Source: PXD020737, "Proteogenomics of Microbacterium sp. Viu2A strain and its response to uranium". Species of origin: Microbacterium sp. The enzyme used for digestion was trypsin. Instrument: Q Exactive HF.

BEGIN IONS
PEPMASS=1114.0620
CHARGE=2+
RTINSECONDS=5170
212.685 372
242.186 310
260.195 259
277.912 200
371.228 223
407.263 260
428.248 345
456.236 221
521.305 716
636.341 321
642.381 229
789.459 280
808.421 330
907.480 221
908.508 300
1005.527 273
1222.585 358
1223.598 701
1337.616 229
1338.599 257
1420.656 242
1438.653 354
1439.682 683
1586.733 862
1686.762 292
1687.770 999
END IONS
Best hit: IKEGLTFTDGEEVTADNFIK, 99%
Molecular formula: C99H155N23O35 | Calculated monoisotopic mass: 2226.1056 Da | Intensity explained: 53% | Neutral mass: 2226.109 Da | Order taken from the database: I1-K2, G10-E12, T14-A15, I19-K20
Fragment annotation: 521.305 = y4 | 1222.585 = y11 | 1438.653 = y13 | 428.248 = b4 | 808.421 = y7 | 636.341 = y5 | 242.186 = b2 | 1686.762 = y15 | 789.459 = b7 | 1005.527 = b9 | 407.263 = y3 | 260.195 = y2 | 1420.656 = y13-H2O | 642.381 = b6 | 1337.616 = y12 | 371.228 = b3 | 907.480 = y8